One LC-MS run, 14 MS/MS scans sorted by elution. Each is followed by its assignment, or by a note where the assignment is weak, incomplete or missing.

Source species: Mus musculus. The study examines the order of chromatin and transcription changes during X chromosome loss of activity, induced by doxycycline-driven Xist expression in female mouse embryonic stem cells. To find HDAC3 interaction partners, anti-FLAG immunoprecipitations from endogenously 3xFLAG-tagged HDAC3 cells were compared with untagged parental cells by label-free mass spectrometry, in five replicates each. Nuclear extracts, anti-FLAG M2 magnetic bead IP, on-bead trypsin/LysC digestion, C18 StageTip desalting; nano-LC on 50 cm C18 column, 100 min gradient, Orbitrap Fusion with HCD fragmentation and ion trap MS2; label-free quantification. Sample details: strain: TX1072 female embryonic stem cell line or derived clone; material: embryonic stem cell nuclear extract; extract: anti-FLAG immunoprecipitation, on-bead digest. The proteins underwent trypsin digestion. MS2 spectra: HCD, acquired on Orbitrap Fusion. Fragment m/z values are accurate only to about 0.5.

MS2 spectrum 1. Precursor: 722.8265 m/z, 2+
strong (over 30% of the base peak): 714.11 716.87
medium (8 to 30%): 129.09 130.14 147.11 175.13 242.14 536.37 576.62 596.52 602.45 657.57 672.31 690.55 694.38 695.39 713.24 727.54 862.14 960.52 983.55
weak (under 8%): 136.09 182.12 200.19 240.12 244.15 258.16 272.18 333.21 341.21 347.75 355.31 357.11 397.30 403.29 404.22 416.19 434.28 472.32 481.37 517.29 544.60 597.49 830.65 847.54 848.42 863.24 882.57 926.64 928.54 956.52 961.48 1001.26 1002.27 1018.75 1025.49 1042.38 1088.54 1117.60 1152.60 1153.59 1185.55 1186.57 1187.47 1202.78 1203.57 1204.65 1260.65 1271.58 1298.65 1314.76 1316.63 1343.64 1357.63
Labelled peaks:
| m/z | ion |
|---|---|
| 175.13 | y1 |
| 242.14 | b2 |
| 357.11 | b3 |
| 403.29 | y3 |
| 517.29 | y4 |
| 602.45 | y10 2+ |
| 657.57 | y11-H2O 2+ |
| 714.11 | parent-H2O 2+ |
| 928.54 | b8 |
| 960.52 | y8 |
| 961.48 | y8 isotope |
| 1025.49 | b9-NH3 |
| 1042.38 | b9 |
| 1088.54 | y9 |
| 1185.55 | y10-H2O |
| 1203.57 | y10 |
| 1204.65 | y10 isotope |
Best match: [Acetyl]-AQDQGEKENPMR
Assignment confidence: uncertain

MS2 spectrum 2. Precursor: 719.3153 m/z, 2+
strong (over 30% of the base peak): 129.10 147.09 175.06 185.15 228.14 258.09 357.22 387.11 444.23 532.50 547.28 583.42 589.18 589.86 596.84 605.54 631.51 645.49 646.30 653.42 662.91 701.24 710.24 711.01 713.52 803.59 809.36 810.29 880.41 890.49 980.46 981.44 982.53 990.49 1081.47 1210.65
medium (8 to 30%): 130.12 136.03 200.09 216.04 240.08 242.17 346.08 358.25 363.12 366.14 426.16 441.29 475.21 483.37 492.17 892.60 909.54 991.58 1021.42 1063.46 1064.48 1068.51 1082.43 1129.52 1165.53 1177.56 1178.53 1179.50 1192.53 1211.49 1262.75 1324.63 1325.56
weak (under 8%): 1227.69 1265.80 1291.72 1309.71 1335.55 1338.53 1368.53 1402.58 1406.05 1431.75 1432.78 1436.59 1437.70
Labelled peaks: no ion series assigned
Best match: no peptide assigned

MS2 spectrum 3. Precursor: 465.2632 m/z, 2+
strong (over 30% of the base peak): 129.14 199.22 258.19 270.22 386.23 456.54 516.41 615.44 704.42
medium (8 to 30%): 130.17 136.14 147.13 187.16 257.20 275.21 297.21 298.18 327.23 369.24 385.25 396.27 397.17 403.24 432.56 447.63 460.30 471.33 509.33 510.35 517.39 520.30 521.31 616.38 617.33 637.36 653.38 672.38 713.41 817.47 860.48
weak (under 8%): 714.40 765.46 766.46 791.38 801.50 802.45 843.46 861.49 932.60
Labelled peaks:
| m/z | ion |
|---|---|
| 129.14 | y1-H2O |
| 147.13 | y1 |
| 257.20 | y2-H2O |
| 275.21 | y2 |
| 297.21 | b2-H2O |
| 298.18 | b2-NH3 |
| 385.25 | y3-H2O |
| 386.23 | a3 |
| 396.27 | b3-H2O |
| 403.24 | y3 |
| 456.54 | parent-H2O 2+ |
| 509.33 | b4-H2O |
| 516.41 | y4 |
| 517.39 | y4 isotope |
| 615.44 | y5 |
| 616.38 | y5 isotope |
| 637.36 | b5-H2O |
| 765.46 | b6-H2O |
| 766.46 | b6-NH3 |
| 801.50 | y6 |
| 802.45 | y6 isotope |
Best match: QWVLQQK
Assignment confidence: secure

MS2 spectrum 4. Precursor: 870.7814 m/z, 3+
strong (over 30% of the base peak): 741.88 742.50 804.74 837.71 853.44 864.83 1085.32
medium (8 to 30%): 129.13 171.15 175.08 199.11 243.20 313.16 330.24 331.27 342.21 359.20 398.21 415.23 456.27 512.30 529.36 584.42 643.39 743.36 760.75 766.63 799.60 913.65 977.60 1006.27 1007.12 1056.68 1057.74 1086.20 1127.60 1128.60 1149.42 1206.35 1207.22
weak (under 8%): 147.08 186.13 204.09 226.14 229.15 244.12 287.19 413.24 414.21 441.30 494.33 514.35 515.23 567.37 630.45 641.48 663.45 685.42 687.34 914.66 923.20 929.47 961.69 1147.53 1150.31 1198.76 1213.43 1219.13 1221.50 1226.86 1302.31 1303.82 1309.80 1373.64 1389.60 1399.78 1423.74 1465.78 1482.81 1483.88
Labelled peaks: no ion series assigned
Best match: unassigned

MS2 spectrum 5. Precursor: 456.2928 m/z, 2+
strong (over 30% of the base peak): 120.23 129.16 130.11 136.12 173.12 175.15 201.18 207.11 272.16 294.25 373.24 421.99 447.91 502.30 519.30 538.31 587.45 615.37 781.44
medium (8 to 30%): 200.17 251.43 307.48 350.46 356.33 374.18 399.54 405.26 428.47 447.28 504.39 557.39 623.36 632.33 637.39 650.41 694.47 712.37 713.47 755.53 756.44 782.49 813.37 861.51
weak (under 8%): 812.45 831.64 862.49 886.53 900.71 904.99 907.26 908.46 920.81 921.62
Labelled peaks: no ion series assigned
Best match: unidentified

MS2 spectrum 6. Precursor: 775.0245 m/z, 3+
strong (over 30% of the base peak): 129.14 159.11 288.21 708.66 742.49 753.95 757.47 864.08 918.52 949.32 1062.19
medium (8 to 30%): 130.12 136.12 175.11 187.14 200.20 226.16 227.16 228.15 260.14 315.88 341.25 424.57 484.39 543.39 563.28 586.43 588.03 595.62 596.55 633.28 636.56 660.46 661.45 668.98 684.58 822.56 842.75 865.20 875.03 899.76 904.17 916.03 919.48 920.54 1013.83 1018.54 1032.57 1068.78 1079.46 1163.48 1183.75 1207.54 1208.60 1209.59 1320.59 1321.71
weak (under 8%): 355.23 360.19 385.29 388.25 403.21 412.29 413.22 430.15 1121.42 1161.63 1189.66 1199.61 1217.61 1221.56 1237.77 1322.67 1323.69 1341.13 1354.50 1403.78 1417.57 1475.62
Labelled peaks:
| m/z | ion |
|---|---|
| 175.11 | y1 |
| 288.21 | y2 |
| 388.25 | y7 2+ |
| 403.21 | y3 |
| 484.39 | b5 |
| 588.03 | y11 2+ |
| 633.28 | y19 3+ |
| 660.46 | y6 |
| 708.66 | y21 3+ |
| 742.49 | y14 2+ |
| 757.47 | y7-H2O |
| 864.08 | y17 2+ |
| 920.54 | y18 2+ |
| 949.32 | y19 2+ |
| 1013.83 | y20 2+ |
| 1018.54 | b21 2+ |
| 1062.19 | y21 2+ |
Best match: [Acetyl]-SAPEGLGDAHGDADRGDLSGDLR
Assignment confidence: probable

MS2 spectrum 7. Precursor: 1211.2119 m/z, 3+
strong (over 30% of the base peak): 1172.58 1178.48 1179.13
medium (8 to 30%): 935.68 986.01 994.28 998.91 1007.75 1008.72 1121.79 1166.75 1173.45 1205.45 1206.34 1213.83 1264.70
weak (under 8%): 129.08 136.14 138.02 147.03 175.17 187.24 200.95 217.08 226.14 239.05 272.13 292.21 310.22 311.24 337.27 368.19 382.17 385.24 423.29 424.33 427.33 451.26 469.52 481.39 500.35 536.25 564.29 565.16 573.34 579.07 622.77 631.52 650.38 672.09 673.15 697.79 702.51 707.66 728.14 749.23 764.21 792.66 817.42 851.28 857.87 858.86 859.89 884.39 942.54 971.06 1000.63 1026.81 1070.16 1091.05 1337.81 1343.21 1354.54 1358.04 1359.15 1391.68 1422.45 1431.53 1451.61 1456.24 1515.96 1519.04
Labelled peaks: no ion series assigned
Best match: unidentified

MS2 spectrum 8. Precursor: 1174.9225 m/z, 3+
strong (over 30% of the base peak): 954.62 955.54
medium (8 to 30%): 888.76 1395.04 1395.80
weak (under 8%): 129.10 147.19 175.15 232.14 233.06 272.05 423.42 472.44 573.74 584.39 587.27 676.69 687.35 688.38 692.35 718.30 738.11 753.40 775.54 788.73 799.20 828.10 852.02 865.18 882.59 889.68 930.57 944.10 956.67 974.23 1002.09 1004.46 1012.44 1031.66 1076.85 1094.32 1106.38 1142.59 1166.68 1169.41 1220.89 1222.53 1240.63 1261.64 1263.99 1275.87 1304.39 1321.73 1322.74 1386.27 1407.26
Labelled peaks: no ion series assigned
Best match: no confident match

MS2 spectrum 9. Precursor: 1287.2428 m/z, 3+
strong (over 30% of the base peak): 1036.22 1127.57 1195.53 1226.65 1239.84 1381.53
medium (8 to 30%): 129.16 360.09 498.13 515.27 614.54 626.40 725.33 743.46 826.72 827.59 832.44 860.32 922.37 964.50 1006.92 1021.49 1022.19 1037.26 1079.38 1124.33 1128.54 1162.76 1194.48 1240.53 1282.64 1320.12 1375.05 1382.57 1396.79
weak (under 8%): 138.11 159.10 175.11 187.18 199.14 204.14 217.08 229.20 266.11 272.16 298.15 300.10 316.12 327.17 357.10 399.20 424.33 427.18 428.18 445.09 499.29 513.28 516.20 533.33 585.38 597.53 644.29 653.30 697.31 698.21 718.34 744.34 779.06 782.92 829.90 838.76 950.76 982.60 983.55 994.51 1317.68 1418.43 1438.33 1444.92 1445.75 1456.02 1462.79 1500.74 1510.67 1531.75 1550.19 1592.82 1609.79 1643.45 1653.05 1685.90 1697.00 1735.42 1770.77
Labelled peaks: no ion series assigned
Best match: none found

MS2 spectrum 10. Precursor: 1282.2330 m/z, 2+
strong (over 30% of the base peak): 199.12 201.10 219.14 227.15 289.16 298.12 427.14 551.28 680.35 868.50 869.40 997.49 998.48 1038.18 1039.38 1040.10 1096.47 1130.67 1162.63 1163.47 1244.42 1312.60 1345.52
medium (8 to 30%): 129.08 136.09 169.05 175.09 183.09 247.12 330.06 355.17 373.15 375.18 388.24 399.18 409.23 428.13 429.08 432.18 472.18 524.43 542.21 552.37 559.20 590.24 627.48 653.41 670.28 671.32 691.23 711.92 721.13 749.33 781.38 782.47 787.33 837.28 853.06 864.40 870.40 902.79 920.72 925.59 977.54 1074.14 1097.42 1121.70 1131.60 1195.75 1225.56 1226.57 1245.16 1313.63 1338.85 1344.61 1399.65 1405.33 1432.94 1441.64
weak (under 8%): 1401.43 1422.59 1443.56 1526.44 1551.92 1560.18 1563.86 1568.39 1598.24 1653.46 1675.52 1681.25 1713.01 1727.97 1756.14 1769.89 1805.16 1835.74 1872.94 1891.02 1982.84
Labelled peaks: no ion series assigned
Best match: no peptide assigned

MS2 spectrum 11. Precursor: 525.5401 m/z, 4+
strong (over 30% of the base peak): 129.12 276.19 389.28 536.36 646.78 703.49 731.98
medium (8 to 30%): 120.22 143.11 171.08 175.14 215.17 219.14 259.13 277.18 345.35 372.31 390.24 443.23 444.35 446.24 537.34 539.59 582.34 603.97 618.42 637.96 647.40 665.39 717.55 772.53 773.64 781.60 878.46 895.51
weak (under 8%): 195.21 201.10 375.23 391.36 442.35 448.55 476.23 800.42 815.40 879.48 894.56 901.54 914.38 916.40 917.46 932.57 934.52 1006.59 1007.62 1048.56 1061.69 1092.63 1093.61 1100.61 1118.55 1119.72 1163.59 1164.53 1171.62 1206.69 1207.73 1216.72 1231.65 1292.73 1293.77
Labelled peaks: no ion series assigned
Best match: no peptide assigned

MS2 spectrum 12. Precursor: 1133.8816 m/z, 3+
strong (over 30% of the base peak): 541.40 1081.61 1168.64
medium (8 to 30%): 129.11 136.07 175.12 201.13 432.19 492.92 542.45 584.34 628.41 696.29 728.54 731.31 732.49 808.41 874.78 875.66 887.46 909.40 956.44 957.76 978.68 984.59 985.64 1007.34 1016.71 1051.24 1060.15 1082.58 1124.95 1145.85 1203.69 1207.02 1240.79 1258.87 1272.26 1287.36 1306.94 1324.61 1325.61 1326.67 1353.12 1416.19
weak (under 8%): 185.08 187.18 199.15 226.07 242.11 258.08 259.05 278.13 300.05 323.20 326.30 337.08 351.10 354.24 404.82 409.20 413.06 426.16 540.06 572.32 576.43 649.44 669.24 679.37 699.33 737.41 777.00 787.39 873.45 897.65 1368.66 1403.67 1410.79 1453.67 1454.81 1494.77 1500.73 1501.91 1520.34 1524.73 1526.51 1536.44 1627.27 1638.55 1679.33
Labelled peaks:
| m/z | ion |
|---|---|
| 136.07 | imm Y |
| 175.12 | y1 |
| 432.19 | y4 |
| 492.92 | y10 2+ |
| 541.40 | y11 2+ |
| 696.29 | b7 |
| 731.31 | y7 |
| 732.49 | y7 isotope |
| 808.41 | y23 3+ |
| 887.46 | y9 |
| 984.59 | y10 |
| 985.64 | y10 isotope |
| 1016.71 | b19 2+ |
| 1060.15 | b20 2+ |
| 1081.61 | y11 |
| 1082.58 | y11 isotope |
| 1168.64 | y12 |
| 1353.12 | y26 2+ |
| 1368.66 | y14 |
Best match: YSDGGTDPALTRPEMPTLESLSPPGVPSDGISR
Assignment confidence: probable

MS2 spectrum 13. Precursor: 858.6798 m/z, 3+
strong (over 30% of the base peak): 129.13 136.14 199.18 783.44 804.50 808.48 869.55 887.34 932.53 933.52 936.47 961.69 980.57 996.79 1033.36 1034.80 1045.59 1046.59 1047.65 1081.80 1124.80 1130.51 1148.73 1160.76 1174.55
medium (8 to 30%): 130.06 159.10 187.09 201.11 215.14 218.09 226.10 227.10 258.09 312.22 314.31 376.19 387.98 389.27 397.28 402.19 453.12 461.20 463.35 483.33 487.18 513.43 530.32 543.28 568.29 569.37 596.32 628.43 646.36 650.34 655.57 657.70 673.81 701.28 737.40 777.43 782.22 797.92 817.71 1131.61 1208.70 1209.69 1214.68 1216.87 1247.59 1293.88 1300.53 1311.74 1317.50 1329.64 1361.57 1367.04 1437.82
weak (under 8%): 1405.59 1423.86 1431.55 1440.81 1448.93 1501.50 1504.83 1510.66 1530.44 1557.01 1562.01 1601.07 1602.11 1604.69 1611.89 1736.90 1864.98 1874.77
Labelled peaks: no ion series assigned
Best match: no confident match

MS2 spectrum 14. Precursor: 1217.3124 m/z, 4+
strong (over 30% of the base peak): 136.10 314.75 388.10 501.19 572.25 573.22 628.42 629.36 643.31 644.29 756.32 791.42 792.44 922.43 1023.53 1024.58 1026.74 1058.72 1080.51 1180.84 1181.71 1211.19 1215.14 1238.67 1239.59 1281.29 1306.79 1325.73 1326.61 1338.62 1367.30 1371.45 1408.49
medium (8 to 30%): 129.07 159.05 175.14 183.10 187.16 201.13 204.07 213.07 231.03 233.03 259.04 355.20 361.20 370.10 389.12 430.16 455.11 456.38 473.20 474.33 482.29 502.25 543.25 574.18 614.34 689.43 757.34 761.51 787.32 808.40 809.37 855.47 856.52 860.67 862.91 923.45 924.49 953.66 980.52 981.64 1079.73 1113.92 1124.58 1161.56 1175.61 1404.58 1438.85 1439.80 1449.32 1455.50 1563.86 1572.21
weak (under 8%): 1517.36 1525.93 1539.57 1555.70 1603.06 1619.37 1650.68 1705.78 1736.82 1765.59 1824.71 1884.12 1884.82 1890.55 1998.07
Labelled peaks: no ion series assigned
Best match: none found